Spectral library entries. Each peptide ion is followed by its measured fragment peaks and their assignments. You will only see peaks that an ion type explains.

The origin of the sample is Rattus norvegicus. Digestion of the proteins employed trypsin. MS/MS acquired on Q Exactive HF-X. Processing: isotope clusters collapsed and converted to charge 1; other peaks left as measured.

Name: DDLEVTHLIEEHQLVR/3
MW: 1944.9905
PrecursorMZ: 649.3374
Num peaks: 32
101.0721 15 imm. Q
102.0553 29 imm. E
110.0718 89 imm. H
175.1193 46 y(1)
203.0666 22 a(2)
215.1393 14 internal LE-CO
223.1545 19 internal HL-CO
229.1191 10 internal DL
231.0593 41 b(2)
239.1130 38 internal TH
243.1352 23 internal LE
251.1514 28 internal HL
259.0924 14 internal EE
316.1490 12 a(3)
326.6973 11 y(5)(2+)
338.1815 22 internal VTH
344.1465 24 b(3)
352.1972 27 internal THL
387.2692 12 y(3)
451.2646 14 internal VTHL
462.2299 15 b(8)(2+)
473.1900 14 b(4)
515.3332 36 y(4)
637.3477 22 y(10)(2+)
652.3892 37 y(5)
687.8813 20 y(11)(2+)
781.4395 18 y(6)
910.4739 69 y(7)
1023.5582 100 y(8)
1136.6422 42 y(9)
1473.8121 14 y(12)
1602.8641 20 y(13)
Match probability: 0.99

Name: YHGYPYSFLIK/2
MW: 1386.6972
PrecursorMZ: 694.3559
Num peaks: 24
110.0717 94 imm. H
120.0811 55 imm. F
129.1024 82 y(1)-H2O
130.0860 38 y(1)-NH3
136.0757 50 imm. Y
147.1130 55 y(1)
195.0867 17 internal HG
233.1273 8 internal YP-CO
260.1967 20 y(2)
261.1267 6 internal YP
273.1343 33 a(2)
301.1296 100 b(2)
340.1383 9 b(3)-H2O
358.1519 45 b(3)
373.2843 8 y(3)
493.2227 13 a(4)
495.2213 7 internal PYSF
520.3552 6 y(4)
521.2136 10 b(4)
867.5039 32 y(7)
1015.4377 7 b(8)
1087.5844 24 y(9)
1128.5280 6 b(9)
1224.6454 13 y(10)
Match probability: 0.99

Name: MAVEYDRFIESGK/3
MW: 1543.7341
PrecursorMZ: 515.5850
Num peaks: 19
102.0556 18 imm. E
104.0534 82 imm. M
120.0810 81 imm. F
129.1024 100 y(1)-H2O
130.0867 43 y(1)-NH3
136.0757 61 imm. Y
147.1131 65 y(1)
175.0894 56 a(2)
186.1249 10 y(2)-H2O
187.1079 15 y(2)-NH3
203.0827 29 b(2)
204.1345 28 y(2)
291.1673 36 y(3)
302.1519 12 b(3)
402.1946 10 y(4)-H2O
671.8360 13 y(11)(2+)
1114.5598 12 y(9)
1243.6073 19 y(10)
1413.7260 23 y(12)
Match probability: 0.99